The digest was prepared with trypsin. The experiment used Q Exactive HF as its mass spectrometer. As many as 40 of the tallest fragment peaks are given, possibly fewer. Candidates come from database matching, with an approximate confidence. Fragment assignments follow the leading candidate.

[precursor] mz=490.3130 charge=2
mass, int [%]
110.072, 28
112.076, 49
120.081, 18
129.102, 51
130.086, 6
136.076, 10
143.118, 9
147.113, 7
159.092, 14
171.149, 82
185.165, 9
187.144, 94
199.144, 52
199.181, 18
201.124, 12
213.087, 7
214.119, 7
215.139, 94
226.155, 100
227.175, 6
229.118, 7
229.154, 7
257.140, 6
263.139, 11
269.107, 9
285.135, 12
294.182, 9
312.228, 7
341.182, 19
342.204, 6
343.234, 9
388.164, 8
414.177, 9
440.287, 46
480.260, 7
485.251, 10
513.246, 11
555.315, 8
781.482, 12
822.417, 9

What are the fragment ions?
* 215.139 = y2 +PV
* 343.234 = y3 +K
* 440.287 = y4 +P
* 555.315 = y5 +D
* 781.482 = y7 +LL
* 199.144 = b2 +VV
* 312.228 = b3 +L
* 171.149 = a2
* 341.182 = int DPK
* 342.204 = int LLD

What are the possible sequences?
VVLLDPKPV
Confidence in the match: 99%

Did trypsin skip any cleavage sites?
No, none.

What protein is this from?
Mucin-5B (MUC5B, Q9HC84), residues 5036 to 5044.